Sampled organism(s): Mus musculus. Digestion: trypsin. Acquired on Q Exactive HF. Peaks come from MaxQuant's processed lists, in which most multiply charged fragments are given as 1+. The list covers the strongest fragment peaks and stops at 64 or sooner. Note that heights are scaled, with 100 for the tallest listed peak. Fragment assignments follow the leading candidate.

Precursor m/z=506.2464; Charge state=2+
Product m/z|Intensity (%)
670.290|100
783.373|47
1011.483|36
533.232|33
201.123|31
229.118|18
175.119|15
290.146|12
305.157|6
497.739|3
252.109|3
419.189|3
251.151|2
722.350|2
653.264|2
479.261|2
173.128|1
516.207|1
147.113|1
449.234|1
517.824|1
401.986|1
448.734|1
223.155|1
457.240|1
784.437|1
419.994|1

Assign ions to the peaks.
175.119 -> y1, 290.146 -> y2, 419.189 -> y3, 533.232 -> y4, 670.290 -> y5, 783.373 -> y6, 448.734 -> y7++, 229.118 -> b2, 479.261 -> b4, 722.350 -> b6, 516.207 -> y4-NH3, 653.264 -> y5-NH3, 201.123 -> a2, 1011.483 -> parent, 223.155 -> int LH-CO, 251.151 -> int LH, 252.109 -> int HN, 449.234 -> y7++ isotope

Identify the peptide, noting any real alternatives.
DLLHNEDR
Match confidence: 99%
Lower-ranked matches: none in contention